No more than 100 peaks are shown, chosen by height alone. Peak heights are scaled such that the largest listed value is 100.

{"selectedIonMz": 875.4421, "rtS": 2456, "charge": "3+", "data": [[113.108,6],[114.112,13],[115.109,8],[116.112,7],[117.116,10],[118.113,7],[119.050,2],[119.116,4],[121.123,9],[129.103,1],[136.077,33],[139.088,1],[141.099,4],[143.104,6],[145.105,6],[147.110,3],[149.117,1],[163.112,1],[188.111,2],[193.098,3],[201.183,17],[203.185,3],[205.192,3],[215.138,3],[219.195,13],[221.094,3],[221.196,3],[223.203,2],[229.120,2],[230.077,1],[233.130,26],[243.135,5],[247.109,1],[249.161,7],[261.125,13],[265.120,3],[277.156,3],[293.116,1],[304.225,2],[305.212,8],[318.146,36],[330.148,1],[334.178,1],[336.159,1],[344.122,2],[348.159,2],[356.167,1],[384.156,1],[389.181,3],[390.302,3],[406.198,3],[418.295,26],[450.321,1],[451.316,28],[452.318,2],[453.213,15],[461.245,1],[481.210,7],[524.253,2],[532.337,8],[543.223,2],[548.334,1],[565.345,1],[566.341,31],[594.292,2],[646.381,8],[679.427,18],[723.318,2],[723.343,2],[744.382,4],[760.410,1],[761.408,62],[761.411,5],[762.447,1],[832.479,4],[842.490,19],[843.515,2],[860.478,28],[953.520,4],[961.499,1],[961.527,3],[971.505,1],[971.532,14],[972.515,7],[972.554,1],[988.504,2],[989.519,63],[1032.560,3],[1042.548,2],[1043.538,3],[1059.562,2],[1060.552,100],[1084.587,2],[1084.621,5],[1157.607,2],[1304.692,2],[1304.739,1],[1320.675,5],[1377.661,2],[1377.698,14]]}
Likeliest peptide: [+304.2054]-INNDVEAPYGYIEYLDK[+304.2054] (confident, 99%)
Error: -22.3 ppm; Bonds covered: 16 of 16; Order not fixed by the main ion series: none
Interpreted peaks: tag reporter (113.108) | tag reporter (114.112) | tag reporter (115.109) | tag reporter (116.112) | tag reporter (117.116) | tag reporter (118.113) | tag reporter (119.116) | tag reporter (121.123) | imm. Y (136.077) | int. YG-28 (193.098) | int. IE-28 (215.138) | int. YG (221.094) | int. VE (229.120) | int. ND (230.077) | int. PY-28 (233.130) | int. IE (243.135) | int. YI-28 (249.161) | int. PY (261.125) | int. EY-28 (265.120) | int. YI (277.156) | int. EY (293.116) | whole tag (305.212) | int. PYG (318.146) | int. GYI (334.178) | int. NND (344.122) | int. YGY (384.156) | int. APYG (389.181) | a1 (390.302) | int. YIE (406.198) | b1 (418.295) | y1 (451.316) | y1 isotope (452.318) | int. PYGY (481.210) | b2 (532.337) | y2-18 (548.334) | y2 (566.341) | int. PYGYI (594.292) | b3 (646.381) | y3 (679.427) | int. PYGYIE (723.343) | b4-17 (744.382) | b4 (761.411) | a5 (832.479) | y4 (842.490) | b5 (860.478) | y5-18 (953.520) | a6 (961.527) | b6-18 (971.505) | y5 (971.532) | b6 (989.519) | a7 (1032.560) | b7-18 (1042.548) | b7-17 (1043.538) | b7 (1060.552) | y6 (1084.621) | b8 (1157.607) | y8 (1304.692) | b9 (1320.675) | b10 (1377.698)

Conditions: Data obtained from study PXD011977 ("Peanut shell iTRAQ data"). Organism(s): Arachis hypogaea. Conditions of this sample: run type: fraction series; material: shell; extract: high-pH reversed-phase peptide fraction; itraq channels: mixed treatment conditions. Protease used: trypsin. Instrument of acquisition: TripleTOF 5600.